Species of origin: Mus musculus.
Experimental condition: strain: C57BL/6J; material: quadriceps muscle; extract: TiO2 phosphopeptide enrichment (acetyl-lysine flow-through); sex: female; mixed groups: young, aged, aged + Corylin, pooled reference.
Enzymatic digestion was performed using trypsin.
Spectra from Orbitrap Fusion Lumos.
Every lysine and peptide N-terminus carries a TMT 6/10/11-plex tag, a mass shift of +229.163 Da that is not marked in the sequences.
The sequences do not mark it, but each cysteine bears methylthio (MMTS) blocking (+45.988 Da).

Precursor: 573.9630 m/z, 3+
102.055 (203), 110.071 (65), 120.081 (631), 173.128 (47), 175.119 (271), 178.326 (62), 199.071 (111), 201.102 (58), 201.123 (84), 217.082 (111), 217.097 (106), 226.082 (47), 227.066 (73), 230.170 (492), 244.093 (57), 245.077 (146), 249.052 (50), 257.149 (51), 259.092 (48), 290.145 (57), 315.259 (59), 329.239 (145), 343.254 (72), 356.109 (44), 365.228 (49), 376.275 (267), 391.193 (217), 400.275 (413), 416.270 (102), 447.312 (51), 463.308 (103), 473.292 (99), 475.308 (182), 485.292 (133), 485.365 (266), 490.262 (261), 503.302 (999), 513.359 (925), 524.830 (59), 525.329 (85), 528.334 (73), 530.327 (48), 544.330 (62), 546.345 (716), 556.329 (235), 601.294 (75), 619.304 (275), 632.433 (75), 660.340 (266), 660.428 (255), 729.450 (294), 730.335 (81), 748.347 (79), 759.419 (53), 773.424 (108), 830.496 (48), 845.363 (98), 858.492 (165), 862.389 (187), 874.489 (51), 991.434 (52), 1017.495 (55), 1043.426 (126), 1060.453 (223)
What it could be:
1. IGIFS[-18.0106]ENEEVTDR (90%)
PTMs: dehydration on S5
Elemental formula: C72[13C]4H119N18[15N]O26
Calculated mass: 1718.8678 Da
Error: -0.4 ppm
Intensity explained: 59%
Bond coverage: 12 of 12
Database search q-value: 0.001
Taxon: Mus musculus
Observed mass: 1718.867 Da
Order not fixed by the main ion series: none
Fragment assignments: 175.119 is y_1, 290.145 is y_2, 391.193 is y_3, 490.262 is y_4, 619.304 is y_5, 748.347 is y_6, 862.389 is y_7, 991.434 is y_8, 1060.453 is y_9, 343.254 is b_1, 400.275 is b_2, 513.359 is b_3, 660.428 is b_4, 729.450 is b_5, 858.492 is b_6, 601.294 is y_5-H2O, 730.335 is y_6-H2O, 845.363 is y_7-NH3, 1043.426 is y_9-NH3, 315.259 is a_1, 485.365 is a_3, 632.433 is a_4, 830.496 is a_6, 173.128 is internal VT-CO, 199.071 is internal S[-18.0106]E, 201.123 is internal VT, 217.082 is internal TD, 217.097 is internal FS[-18.0106], 226.082 is internal EN-H2O, 244.093 is internal EN, 259.092 is internal EE, 102.055 is imm E, 120.081 is imm F, 230.170 is whole tag